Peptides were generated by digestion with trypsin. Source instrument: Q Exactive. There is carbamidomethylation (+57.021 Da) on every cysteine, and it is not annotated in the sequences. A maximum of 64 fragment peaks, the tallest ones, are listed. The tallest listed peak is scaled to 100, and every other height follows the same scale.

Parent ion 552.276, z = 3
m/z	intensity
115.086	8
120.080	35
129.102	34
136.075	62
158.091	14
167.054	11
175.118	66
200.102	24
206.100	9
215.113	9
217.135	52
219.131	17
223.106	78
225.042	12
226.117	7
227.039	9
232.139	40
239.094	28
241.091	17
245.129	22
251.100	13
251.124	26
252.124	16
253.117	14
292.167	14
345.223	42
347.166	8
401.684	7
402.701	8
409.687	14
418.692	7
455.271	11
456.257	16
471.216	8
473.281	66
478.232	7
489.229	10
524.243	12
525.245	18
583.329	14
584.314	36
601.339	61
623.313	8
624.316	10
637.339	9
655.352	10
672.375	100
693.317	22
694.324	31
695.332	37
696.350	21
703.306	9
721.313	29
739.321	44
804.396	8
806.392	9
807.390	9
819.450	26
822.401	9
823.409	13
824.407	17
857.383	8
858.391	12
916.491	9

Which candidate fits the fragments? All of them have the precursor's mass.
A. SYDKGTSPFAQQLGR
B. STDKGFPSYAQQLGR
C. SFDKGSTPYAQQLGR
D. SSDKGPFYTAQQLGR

The answer is A.

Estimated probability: 99%
Explained peaks: 175.118 = y1 +R, 232.139 = y2 +G, 345.223 = y3 +L, 473.281 = y4 +Q, 601.339 = y5 +Q, 672.375 = y6 +A, 819.450 = y7 +F, 916.491 = y8 +P, 251.100 = b2 +SY, 739.321 = b7, 418.692 = b8^2 +P, 158.091 = y1-NH3, 215.113 = y2-NH3, 455.271 = y4-H2O, 456.257 = y4-NH3, 584.314 = y5-NH3, 655.352 = y6-NH3, 721.313 = b7-H2O, 409.687 = b8-H2O^2, 223.106 = a2, 200.102 = int AQ, 217.135 = int PF-CO, 245.129 = int PF, 120.080 = imm(F), 136.075 = imm(Y)